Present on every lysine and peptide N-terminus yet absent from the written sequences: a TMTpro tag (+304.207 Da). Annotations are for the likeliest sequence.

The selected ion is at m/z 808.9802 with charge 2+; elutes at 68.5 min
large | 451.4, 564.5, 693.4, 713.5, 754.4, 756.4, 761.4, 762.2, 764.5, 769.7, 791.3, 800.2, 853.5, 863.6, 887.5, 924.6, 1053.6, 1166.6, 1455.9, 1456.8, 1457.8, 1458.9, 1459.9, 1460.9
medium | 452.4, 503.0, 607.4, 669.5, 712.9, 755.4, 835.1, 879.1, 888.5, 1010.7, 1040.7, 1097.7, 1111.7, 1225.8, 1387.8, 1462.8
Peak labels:
y1: 451.4
y1 M+1: 452.4
y2: 564.5
b3: 607.4
y3: 693.4
b4: 754.4
b4 M+1: 755.4
y4: 764.5
prec-18^2: 800.2
b5: 853.5
y5: 863.6
b6: 924.6
y6: 1010.7
b7: 1053.6
y7: 1111.7
b8: 1166.6
y8: 1225.8
Call: SNTFVAELK - 0.99
Chemical formula: C61[13C]14H123N13[15N]4O21; Backbone bonds with an ion: 8 of 8; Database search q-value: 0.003; Neutral mass: 1615.946 Da; Residues whose order the peaks leave open: none

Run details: Proteins were digested with trypsin. Precursors were fragmented using CID; instrument: Orbitrap Fusion Lumos. Low-resolution MS/MS; allow 0.5 m/z on fragment masses.